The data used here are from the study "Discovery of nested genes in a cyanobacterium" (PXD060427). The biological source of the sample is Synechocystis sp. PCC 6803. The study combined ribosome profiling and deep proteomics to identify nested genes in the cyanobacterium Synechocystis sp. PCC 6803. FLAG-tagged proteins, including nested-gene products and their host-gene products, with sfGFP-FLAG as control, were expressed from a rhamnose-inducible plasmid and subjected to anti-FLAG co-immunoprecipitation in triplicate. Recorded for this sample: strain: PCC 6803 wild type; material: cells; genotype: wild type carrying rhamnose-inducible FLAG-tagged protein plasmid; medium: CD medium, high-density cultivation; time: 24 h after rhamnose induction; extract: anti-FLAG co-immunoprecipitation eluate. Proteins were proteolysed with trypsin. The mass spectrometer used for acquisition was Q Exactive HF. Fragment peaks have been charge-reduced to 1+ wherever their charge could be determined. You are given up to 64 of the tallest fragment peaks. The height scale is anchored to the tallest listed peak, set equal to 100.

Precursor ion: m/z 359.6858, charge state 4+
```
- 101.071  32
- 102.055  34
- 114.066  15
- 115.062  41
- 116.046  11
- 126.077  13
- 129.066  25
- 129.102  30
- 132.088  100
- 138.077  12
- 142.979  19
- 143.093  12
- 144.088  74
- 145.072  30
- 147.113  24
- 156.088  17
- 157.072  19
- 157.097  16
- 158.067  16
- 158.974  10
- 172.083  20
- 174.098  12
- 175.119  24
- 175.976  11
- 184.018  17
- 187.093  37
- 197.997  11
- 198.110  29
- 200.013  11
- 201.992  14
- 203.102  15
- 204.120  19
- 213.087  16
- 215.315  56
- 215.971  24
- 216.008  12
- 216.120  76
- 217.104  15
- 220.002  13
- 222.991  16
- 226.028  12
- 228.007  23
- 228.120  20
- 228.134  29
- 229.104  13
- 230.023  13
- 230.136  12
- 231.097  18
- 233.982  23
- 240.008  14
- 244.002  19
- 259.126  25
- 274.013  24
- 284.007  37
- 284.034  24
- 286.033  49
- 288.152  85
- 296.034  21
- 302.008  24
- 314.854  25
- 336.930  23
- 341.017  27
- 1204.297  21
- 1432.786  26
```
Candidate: VGAATETEMKDRK
How sure: strong, 90%
Theoretical neutral mass: 1434.7137 Da; Precursor mass error: +0.3 ppm; Explained intensity: 8%; Bond coverage: 3 of 12; Species: Synechocystis sp.; Neutral mass: 1434.714 Da
Fragment annotation: 102.055 is imm. E | 129.102 is a2+ | 147.113 is y1+ | 157.097 is b2+ | 228.134 is b3+